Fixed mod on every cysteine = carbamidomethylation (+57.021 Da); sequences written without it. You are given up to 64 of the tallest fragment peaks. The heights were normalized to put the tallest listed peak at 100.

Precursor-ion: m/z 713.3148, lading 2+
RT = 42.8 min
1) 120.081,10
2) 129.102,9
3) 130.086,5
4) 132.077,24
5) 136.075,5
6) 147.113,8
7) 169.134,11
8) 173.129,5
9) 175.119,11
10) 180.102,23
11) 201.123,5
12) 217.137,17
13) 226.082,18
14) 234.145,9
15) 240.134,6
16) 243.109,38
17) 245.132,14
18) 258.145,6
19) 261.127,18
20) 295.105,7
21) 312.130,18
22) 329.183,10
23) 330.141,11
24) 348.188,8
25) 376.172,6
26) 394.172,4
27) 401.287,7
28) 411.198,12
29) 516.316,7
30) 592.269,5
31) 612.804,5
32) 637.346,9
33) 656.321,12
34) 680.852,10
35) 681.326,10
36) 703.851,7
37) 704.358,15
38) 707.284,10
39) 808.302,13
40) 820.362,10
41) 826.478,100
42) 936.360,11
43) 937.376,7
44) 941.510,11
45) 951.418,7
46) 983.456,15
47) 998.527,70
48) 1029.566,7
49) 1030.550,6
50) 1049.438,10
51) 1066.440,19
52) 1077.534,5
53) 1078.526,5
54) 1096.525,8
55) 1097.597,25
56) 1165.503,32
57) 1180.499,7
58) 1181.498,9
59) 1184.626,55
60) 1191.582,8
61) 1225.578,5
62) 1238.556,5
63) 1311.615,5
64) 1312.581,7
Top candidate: IM(ox)VDMLDEDGSGK
Confidence in the match: 90%
Close rivals: nothing close
Formula: C57H96N14O24S2; Calculated mass: 1424.6163 Da; Mass error: -0.9 ppm; Share of listed intensity explained: 14%; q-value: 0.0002; Observed mass: 1424.615 Da; Residues the ladder does not order: I1-M2, D7-D9, G10-G12
Identified fragments: 147.113 -> y_1, 348.188 -> y_4, 707.284 -> y_7, 820.362 -> y_8, 951.418 -> y_9, 1066.440 -> y_10, 1165.503 -> y_11, 261.127 -> b_2, 129.102 -> y_1-H2O, 130.086 -> y_1-NH3
Probably mixed in: NQSVGDPNVDLIR, charge 2, m/z 713.87; its peaks: 175.119 -> y_1, 243.109 -> b_2, 330.141 -> b_3, 401.287 -> y_3, 516.316 -> y_4, 826.478 -> y_7, 941.510 -> y_8, 998.527 -> y_9, 1097.597 -> y_10, 1184.626 -> y_11

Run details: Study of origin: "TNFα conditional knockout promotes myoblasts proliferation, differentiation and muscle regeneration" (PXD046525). The sample was taken from Mus musculus. The sample: material: primary myoblasts; genotype: floxed control (Tnf flox); time: 2 days differentiation; extract: cytoplasmic protein fraction. Enzyme: trypsin. The mass spectrometer used was Orbitrap Exploris 480, with HCD as the fragmentation method.